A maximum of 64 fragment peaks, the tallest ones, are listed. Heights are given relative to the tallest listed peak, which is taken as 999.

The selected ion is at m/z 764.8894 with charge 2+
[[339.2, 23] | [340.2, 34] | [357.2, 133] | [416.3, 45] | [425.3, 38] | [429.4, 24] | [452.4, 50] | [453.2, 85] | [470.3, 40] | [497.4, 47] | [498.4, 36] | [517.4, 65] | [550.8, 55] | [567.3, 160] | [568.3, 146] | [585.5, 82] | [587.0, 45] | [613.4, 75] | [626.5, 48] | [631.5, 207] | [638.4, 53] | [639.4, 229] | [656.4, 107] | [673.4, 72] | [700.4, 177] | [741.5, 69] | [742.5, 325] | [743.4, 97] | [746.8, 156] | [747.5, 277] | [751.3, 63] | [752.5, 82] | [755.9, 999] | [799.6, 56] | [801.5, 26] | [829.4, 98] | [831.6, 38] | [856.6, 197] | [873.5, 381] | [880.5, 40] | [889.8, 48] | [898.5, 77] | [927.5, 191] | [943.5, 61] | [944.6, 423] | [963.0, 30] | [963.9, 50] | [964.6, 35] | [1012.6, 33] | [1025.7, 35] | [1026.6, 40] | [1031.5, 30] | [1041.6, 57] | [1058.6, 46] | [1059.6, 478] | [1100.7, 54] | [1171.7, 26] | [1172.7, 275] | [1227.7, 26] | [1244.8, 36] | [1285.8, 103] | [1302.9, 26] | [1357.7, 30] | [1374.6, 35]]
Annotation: 416.3 is y3 | 517.4 is y4 | 631.5 is y5 | 873.5 is y7 | 944.6 is y8 | 1059.6 is y9 | 1172.7 is y10 | 587.0 is y10++ | 1285.8 is y11 | 357.2 is b3 | 470.3 is b4 | 585.5 is b5 | 656.4 is b6 | 898.5 is b8 | 1012.6 is b9 | 1227.7 is b11 | 1374.6 is b12 | 613.4 is y5-H2O | 742.5 is y6-H2O | 856.6 is y7-NH3 | 927.5 is y8-NH3 | 1041.6 is y9-H2O | 339.2 is b3-H2O | 340.2 is b3-NH3 | 452.4 is b4-H2O | 453.2 is b4-NH3 | 567.3 is b5-H2O | 638.4 is b6-H2O | 639.4 is b6-NH3 | 752.5 is b7-NH3 | 880.5 is b8-H2O | 1357.7 is b12-NH3 | 741.5 is a7 | 755.9 is precursor-H2O++
Potential peptides:
1. QDILDAIENTNFK[Label:13C(6)15N(2)]: 0.99
PTMs: a heavy SILAC label on K13
Calculated monoisotopic mass: 1527.7660 Da
Cleavages seen: 10 of 12
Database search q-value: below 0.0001
Protein match: Isoleucine--tRNA ligase (ileS, A6QG93)
Organism: Staphylococcus aureus
Neutral mass: 1527.764 Da

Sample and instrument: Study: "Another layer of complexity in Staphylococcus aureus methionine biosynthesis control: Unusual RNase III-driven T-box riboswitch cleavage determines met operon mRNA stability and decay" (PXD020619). Sample species: Staphylococcus aureus subsp. aureus str. Newman. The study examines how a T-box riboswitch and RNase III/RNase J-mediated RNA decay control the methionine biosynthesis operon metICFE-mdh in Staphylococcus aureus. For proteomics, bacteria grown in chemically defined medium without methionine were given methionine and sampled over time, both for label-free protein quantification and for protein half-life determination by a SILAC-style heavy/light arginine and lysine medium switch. Experimental condition: strain: Newman; material: cells; medium: chemically defined medium without methionine; treatment: methionine addition after methionine deprivation; dose: 10 mM methionine. Protein digestion was performed with trypsin. Fragment masses are of low resolution, good to about 0.5 m/z.